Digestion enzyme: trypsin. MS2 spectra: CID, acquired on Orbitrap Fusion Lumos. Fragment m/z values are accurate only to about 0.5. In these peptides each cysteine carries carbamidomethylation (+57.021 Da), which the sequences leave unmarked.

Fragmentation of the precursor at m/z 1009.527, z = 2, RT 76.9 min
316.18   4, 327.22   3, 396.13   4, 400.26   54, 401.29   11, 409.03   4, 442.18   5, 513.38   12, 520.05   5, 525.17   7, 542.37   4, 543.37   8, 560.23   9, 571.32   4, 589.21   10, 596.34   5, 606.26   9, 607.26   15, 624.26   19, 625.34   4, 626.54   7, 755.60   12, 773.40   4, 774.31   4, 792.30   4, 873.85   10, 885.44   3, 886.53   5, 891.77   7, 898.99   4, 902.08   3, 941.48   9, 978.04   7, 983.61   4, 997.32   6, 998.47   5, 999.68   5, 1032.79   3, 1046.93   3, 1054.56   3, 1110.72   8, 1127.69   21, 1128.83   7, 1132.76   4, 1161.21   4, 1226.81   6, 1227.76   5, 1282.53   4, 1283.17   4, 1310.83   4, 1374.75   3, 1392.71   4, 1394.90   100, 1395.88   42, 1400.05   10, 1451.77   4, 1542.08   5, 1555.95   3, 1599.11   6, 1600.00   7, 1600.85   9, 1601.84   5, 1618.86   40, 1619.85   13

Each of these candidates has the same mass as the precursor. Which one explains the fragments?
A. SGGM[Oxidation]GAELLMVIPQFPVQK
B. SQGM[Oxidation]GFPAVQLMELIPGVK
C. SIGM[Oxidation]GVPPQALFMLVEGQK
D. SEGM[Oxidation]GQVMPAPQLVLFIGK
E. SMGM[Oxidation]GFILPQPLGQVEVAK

Option B: SQGM[Oxidation]GFPAVQLMELIPGVK.

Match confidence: 0.99
Fragment ions:
m/z 1394.90: y13
m/z 400.26: y4
m/z 1395.88: y13 M+1
m/z 1618.86: b15
m/z 1127.69: y10
m/z 624.26: b6
m/z 607.26: b6-NH3
m/z 1619.85: b15 M+1
m/z 513.38: y5
m/z 755.60: y7
m/z 401.29: y4 M+1
m/z 873.85: y16++
m/z 606.26: b6-H2O
m/z 1600.85: b15-H2O
m/z 1110.72: y10-NH3
m/z 626.54: y6
m/z 1128.83: y10 M+1
m/z 1226.81: y11
m/z 596.34: a6
m/z 1227.76: y11 M+1
m/z 1542.08: y14
m/z 886.53: y8
m/z 792.30: b8
m/z 774.31: b8-H2O
m/z 625.34: b6 M+1
m/z 1392.71: b13
m/z 1374.75: b13-H2O
m/z 902.08: y17++